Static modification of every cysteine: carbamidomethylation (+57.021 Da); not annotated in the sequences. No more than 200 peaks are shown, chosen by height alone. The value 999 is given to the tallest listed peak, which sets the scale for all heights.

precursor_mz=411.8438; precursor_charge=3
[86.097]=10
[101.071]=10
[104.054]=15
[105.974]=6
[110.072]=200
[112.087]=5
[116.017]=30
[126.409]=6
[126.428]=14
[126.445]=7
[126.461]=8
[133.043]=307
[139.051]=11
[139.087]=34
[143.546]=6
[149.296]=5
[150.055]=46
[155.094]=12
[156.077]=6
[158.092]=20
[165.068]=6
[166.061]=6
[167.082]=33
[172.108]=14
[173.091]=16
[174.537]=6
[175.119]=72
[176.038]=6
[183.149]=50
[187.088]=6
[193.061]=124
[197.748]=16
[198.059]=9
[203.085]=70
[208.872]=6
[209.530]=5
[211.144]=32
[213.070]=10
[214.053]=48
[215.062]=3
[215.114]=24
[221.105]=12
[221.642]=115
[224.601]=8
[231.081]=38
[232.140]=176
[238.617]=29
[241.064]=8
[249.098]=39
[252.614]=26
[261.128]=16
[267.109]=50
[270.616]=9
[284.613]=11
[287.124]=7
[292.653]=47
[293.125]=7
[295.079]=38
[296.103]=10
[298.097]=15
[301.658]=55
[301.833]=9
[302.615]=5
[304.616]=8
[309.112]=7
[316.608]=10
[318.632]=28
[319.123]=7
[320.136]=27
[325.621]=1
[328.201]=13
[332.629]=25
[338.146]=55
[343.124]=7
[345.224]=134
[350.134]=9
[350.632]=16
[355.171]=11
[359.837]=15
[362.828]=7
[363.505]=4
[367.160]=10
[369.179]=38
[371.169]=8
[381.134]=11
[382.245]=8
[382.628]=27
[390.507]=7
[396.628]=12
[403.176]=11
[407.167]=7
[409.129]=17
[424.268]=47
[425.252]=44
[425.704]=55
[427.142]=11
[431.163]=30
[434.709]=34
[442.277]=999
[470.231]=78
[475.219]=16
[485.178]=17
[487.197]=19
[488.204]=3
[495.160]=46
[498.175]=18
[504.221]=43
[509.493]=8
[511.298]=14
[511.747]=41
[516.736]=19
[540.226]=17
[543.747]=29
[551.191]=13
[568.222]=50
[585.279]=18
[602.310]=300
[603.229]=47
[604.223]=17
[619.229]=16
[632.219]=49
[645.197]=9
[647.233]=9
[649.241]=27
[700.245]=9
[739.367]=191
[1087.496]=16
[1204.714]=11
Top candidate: M[Oxidation]M[Oxidation]AEHCPLGR (confidence 99%)
Calculated monoisotopic mass: 1232.5100 Da
Cleavages seen: 9 of 9
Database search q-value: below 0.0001
Neutral mass: 1232.510 Da
Assignments:
- 86.097: imm L/I
- 104.054: imm M
- 110.072: imm H
- 112.087: imm R-NH3
- 133.043: imm C(cam)
- 158.092: y1-NH3
- 175.119: y1
- 183.149: int(PL-CO)
- 211.144: int(PL)
- 215.114: y2-NH3
- 221.642: y4++
- 231.081: b2-CH4SO
- 232.140: y2
- 249.098: int(EH-H2O)
- 267.109: int(EH)
- 295.079: b2
- 298.097: int(HC)
- 301.658: y5++
- 316.608: b5++
- 320.136: int(AEH-H2O)
- 328.201: y3-NH3
- 338.146: int(AEH)
- 345.224: y3
- 396.628: b6++
- 409.129: int(EHC-H2O)
- 424.268: y4-H2O
- 425.252: y4-NH3
- 425.704: y7-H2O++
- 427.142: int(EHC)
- 431.163: b4-CH4SO
- 434.709: y7++
- 442.277: y4
- 470.231: y8++
- 485.178: int(M[Oxidation]AEH)
- 495.160: b4
- 498.175: int(AEHC)
- 511.747: y9-CH4SO++
- 543.747: y9++
- 568.222: b5-CH4SO
- 585.279: y5-NH3
- 602.310: y5
- 604.223: a5
- 632.219: b5
- 739.367: y6

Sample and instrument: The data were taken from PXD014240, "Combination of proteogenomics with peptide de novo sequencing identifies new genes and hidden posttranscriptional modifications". In terms of species, the sample is from Sordaria macrospora. Sample details: strain: R19027 (wild type); genotype: wild type; genome: PRJNA391581; material: mycelium; time: 7 days; medium: BMM liquid medium; method: trypsin digestion, pH 8. Cleaved with trypsin.